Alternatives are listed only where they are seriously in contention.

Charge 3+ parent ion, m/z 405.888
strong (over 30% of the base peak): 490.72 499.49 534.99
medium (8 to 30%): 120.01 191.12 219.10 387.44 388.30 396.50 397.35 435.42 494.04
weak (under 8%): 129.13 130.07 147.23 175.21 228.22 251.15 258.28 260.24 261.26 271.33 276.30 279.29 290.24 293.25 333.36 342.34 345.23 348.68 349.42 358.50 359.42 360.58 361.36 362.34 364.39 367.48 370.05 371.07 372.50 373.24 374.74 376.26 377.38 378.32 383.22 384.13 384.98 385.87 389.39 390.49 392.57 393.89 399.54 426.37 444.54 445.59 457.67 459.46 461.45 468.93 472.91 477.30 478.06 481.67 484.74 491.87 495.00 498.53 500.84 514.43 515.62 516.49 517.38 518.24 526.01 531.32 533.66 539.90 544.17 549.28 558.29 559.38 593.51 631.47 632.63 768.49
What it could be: {"FAQTHGLQSVK": "98%"}
Modifications: none
Calculated monoisotopic mass: 1214.6408 Da
Intensity explained: 56%
Bonds covered: 6 of 10
Fragment matches:
mz,ion
490.72,y(9)-H2O(2+) or y(9)-NH3(2+)
534.99,y(10)(2+)
499.49,y(9)(2+)
191.12,a(2)
435.42,y(8)(2+)
219.10,b(2)
120.01,imm(F)
384.98,y(7)(2+)
631.47,y(6)
129.13,y(1)-H2O
293.25,b(5)(2+)
147.23,y(1)
632.63,y(6) 13C

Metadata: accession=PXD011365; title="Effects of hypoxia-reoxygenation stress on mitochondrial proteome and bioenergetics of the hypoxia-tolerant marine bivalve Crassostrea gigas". Source organism: Magallana gigas. The sample: material: gill mitochondria. The sample was digested using trypsin. Ions fragmented via CID. Expect fragment mass errors of up to 0.5 m/z.